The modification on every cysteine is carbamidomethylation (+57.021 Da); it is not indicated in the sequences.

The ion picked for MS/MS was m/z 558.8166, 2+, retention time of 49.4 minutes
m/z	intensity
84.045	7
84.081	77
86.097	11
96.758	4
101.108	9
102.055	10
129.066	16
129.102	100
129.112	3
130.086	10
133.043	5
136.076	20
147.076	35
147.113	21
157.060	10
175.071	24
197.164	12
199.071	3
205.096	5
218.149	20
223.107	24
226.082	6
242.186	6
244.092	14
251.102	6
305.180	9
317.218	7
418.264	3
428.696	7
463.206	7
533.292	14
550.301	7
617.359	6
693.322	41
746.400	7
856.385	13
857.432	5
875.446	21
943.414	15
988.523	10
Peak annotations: 129.102 = y1-H2O, 84.081 = imm. K-NH3, 147.113 = y1, 875.446 = y8, 218.149 = y2, 86.097 = imm. L/I, 988.523 = y9, 130.086 = y1-NH3, 102.055 = imm. E, 101.108 = a1, 305.180 = y3, 550.301 = precursor-NH3^2, 746.400 = y7, 84.045 = imm. E-H2O, 242.186 = b2, 617.359 = y6, 857.432 = y8-H2O, 418.264 = y4
Putative IDs:
1) KIEEAQLSAK 0.99
Mods: none
Elemental formula: C48H85N13O17
Calculated mass: 1115.6186 Da
Precursor error: +0.0 ppm
Bond coverage: 8 of 9
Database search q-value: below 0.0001
Precursor neutral mass: 1115.619 Da
Order taken from the database: A5-Q6
Probably mixed in: SSSYCTDVAK, 2+, precursor 559.25. Ions: 175.071 = b2, 317.218 = y3, 533.292 = y5, 693.322 = y6, 856.385 = y7, 943.414 = y8

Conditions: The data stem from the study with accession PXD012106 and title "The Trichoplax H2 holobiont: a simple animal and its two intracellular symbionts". The analysed material came from Trichoplax sp. H2. Cleavage enzyme: trypsin. Instrument: Q Exactive, HCD.